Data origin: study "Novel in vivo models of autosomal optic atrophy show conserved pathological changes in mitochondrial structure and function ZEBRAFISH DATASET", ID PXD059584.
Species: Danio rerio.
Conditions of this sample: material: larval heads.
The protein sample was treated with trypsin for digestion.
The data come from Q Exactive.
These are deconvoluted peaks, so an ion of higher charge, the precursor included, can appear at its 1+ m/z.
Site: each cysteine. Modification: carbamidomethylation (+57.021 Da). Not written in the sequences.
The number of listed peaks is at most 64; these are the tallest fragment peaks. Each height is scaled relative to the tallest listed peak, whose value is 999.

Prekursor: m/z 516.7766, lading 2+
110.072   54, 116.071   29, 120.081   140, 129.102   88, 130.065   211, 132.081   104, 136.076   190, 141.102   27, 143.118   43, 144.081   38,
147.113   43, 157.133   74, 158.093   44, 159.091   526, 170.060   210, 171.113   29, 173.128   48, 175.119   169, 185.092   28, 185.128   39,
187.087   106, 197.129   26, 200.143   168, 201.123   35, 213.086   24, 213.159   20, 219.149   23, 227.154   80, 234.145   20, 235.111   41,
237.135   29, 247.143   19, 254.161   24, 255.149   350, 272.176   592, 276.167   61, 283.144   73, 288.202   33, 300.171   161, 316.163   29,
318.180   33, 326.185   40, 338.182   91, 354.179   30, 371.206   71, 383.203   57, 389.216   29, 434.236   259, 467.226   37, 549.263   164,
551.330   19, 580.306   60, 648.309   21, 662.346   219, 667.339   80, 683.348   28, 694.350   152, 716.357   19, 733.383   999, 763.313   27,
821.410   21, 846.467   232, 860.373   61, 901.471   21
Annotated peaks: {"175.12": "y1", "434.24": "y4", "549.26": "y5", "662.35": "y6", "733.38": "y7", "846.47": "y8", "300.17": "b2", "371.21": "b3", "158.09": "y1-NH3", "316.16": "y3-NH3", "716.36": "y7-NH3", "272.18": "a2", "157.13": "int(LA-CO)", "185.13": "int(LA)", "159.09": "imm(W)"}
Peptide: WLAIDTSAR, near certain
Modifications: none
Elemental formula: C46H73N13O14
Precursor mass error: -1.3 ppm
Matched intensity: 53%
From protein: Importin subunit beta-1 (kpnb1, A0A0R4IMZ8)
Position in protein: 80-88
Precursor neutral mass: 1031.539 Da
Order not shown by the fragments: T6-A8